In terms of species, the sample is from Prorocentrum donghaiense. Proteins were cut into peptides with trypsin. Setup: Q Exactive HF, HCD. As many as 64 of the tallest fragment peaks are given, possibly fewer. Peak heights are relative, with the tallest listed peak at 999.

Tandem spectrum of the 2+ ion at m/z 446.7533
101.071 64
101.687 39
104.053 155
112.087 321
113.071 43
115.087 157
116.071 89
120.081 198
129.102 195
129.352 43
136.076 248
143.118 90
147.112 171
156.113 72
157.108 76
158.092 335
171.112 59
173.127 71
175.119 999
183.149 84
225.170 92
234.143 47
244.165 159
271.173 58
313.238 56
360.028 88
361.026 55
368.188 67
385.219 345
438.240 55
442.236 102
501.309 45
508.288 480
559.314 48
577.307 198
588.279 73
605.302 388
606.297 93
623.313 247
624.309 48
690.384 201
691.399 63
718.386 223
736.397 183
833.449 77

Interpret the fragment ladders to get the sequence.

The neutral mass is 891.492 Da for the 2+ precursor at m/z 446.7533.

y-ion ladder, read starting at the C-terminus, from H2O plus a proton (19.018):
y1 175.119: +156.101 = R
y(n) 508.288: +333.169 = a gap, not read here
y(n) 623.313: +115.025 = D
y(n) 736.397: +113.084 = L/I
Last y -> MH+ (whole peptide): 156.10 = R

Here is the b series, read from the N-terminus and starting from a proton (1.007):
b(n) 385.219: +384.212 = a gap, not read here
b(n) 442.236: +57.017 = G
b(n) 605.302: +163.066 = Y
b(n) 718.386: +113.084 = L/I
(MH+ - H2O) less the final b ion: 156.10 = R

The peptide that matches is RLDGYLR, with a calculated mass of 891.493 Da. The steps do not tell L from I, so the letters chosen there are not shown by the ladders.

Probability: 0.99
Labelled peaks:
m/z 175.12: y1
m/z 508.29: y4
m/z 623.31: y5
m/z 736.40: y6
m/z 385.22: b3
m/z 442.24: b4
m/z 605.30: b5
m/z 718.39: b6
m/z 157.11: y1-H2O
m/z 158.09: y1-NH3
m/z 271.17: y2-NH3
m/z 368.19: b3-NH3
m/z 588.28: b5-NH3
m/z 577.31: a5
m/z 438.24: parent-NH3 2+
m/z 112.09: imm R-NH3
m/z 136.08: imm Y